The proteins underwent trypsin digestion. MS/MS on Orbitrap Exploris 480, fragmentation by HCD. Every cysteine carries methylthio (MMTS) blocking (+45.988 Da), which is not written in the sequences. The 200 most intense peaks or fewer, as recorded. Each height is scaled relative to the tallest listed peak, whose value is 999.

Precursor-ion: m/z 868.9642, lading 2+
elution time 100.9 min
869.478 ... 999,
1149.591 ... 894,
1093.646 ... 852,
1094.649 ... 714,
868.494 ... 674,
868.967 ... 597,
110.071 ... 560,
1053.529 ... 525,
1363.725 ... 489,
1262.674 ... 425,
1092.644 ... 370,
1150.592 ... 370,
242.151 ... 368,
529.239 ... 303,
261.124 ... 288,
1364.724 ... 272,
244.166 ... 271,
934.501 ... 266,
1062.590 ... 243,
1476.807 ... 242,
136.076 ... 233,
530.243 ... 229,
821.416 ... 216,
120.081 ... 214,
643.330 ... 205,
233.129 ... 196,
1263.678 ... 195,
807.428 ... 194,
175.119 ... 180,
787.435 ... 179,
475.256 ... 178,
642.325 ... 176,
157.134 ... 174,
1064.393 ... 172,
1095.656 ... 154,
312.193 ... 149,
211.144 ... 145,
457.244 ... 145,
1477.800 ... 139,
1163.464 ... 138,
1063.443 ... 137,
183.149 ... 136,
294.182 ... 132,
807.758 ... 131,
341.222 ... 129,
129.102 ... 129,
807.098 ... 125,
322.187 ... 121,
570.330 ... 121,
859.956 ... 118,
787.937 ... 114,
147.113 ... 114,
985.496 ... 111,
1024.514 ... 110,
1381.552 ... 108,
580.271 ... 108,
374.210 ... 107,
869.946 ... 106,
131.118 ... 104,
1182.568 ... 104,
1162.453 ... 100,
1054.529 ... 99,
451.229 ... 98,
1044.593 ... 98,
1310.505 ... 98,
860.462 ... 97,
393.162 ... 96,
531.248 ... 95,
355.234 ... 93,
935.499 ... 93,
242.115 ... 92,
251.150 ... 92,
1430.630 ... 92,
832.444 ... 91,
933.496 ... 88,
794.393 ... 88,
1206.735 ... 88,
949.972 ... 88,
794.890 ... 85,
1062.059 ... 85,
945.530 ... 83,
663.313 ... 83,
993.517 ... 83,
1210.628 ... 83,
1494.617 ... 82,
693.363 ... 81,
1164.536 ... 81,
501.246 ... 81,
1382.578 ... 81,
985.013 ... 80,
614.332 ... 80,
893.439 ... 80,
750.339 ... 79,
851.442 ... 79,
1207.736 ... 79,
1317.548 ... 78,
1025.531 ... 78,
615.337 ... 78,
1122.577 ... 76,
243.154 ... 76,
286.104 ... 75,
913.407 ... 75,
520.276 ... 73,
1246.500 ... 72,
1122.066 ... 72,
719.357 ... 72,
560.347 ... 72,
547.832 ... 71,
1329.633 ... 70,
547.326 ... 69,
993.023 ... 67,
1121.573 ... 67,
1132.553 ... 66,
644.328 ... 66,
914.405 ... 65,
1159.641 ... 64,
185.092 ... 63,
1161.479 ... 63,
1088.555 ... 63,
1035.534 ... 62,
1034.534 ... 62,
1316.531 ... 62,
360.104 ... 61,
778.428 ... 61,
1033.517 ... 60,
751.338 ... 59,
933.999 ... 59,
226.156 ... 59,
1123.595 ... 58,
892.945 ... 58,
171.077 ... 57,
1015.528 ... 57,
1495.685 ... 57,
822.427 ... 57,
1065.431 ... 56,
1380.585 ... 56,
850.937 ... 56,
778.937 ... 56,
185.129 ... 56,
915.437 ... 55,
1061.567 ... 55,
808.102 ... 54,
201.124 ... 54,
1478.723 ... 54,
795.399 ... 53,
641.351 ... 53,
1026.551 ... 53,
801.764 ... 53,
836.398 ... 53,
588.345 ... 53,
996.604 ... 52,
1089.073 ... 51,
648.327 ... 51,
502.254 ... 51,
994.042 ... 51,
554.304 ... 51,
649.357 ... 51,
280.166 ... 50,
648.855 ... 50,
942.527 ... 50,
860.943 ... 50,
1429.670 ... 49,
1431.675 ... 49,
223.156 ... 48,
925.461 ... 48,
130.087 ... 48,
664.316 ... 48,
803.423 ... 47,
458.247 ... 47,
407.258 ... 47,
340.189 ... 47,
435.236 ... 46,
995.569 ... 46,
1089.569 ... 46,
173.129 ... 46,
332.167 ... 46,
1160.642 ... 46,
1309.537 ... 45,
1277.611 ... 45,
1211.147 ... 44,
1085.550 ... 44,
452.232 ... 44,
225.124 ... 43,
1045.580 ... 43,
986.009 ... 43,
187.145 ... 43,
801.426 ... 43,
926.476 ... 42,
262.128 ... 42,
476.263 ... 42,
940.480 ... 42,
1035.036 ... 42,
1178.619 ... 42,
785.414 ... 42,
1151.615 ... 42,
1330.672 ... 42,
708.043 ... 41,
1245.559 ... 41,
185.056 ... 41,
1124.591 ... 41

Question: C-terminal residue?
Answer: Arginine, i.e. R.

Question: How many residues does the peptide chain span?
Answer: Its length is 14 residues.

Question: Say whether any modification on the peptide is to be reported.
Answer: Modifications to report: none.

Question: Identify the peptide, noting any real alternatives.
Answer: YPLTISQLQIEEFR
Match confidence: very high, 99%

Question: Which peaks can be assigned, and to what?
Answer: 120.081 -> immonium F; 136.076 -> immonium Y; 175.119 -> y1; 233.129 -> a2; 261.124 -> b2; 262.128 -> b2 isotope; 294.182 -> int PLT-18; 312.193 -> int PLT; 322.187 -> y2; 374.210 -> b3; 451.229 -> y3; 452.232 -> y3 isotope; 457.244 -> b4-18; 458.247 -> b4-18 isotope; 475.256 -> b4; 476.263 -> b4 isotope; 560.347 -> a5; 570.330 -> b5-18; 580.271 -> y4; 588.345 -> b5; 693.363 -> y5; 778.428 -> y13-18^2; 785.414 -> b7-18; 787.435 -> y13^2; 787.937 -> y13^2 isotope; 821.416 -> y6; 822.427 -> y6 isotope; 859.956 -> prec-18^2; 860.462 -> prec-18^2 isotope; 868.967 -> prec^2; 934.501 -> y7; 935.499 -> y7 isotope; 1149.591 -> y9; 1150.592 -> y9 isotope; 1262.674 -> y10; 1263.678 -> y10 isotope; 1363.725 -> y11; 1364.724 -> y11 isotope; 1476.807 -> y12; 1477.800 -> y12 isotope
Apparently also in the isolation window: LQLAM[Oxidation]VCYSPDFER, charge 2, m/z 867.39; its peaks: 242.151 -> b2; 355.234 -> b3; 663.313 -> y5; 750.339 -> y6; 913.407 -> y7; 1161.479 -> y9